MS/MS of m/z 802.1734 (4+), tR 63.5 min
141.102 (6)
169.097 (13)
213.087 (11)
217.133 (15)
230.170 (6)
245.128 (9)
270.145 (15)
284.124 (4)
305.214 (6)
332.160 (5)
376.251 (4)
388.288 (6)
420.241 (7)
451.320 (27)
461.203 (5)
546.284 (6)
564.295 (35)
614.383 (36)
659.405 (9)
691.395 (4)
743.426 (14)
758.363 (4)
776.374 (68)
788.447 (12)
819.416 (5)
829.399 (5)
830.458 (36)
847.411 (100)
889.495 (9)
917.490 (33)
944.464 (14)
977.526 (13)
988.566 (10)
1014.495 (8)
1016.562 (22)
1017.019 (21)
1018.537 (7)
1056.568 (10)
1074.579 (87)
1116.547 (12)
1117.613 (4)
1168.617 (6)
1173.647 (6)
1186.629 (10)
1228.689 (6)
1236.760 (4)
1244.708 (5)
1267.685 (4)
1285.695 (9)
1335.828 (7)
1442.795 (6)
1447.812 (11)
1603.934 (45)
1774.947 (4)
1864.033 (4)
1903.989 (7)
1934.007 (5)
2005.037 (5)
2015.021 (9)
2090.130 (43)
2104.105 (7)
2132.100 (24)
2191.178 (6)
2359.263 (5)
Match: (+304.21)-DGSPDAPATPEK(+304.21)EEVPFSEYK(+304.21), probability 99%
Mods: a TMTpro tag on the N-terminus, a TMTpro tag on K12 and a TMTpro tag on K21 | Precursor mass error: -0.1 ppm | Species: Rattus norvegicus | Order not shown by the fragments: G2-S3, P4-D5, P10-E11
Peak identities:
451.32: y1
614.38: y2
743.43: y3
830.46: y4
977.53: y5
1074.58: y6
1173.65: y7
1864.03: y10
2090.13: y12
2191.18: y13
2359.26: y15
420.24: b1
564.30: b3
776.37: b5
847.41: b6
944.46: b7
1116.55: b9
1774.95: b12
1903.99: b13
1017.02: b14^2+
2132.10: b15
1056.57: y6-18
546.28: b3-18
758.36: b5-18
829.40: b6-18
2015.02: b14-18
819.42: a6
2104.11: a15
141.10: int AP-28
169.10: int AP
213.09: int PD
217.13: int PF-28
245.13: int PF
270.15: int PAT
284.12: int PDA
332.16: int PFS
461.20: int PFSE
659.41: int PEK(+304.21)
691.40: int EK(+304.21)E
788.45: int PEK(+304.21)E
917.49: int PEK(+304.21)EE
1016.56: int PEK(+304.21)EEV
305.21: tag ion

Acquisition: The sample was sourced from Rattus norvegicus. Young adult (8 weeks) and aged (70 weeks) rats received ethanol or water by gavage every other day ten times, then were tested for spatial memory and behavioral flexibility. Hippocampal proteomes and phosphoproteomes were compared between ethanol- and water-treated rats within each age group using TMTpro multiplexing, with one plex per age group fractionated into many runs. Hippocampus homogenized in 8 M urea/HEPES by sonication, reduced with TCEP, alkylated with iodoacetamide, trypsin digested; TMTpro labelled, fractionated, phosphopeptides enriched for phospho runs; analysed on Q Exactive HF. Sample conditions: material: hippocampus; time: young adult (8 weeks old at start); tmt mix: ethanol gavage and water gavage rats; fraction: 15. enzyme=trypsin. Instrument for these spectra: Q Exactive HF.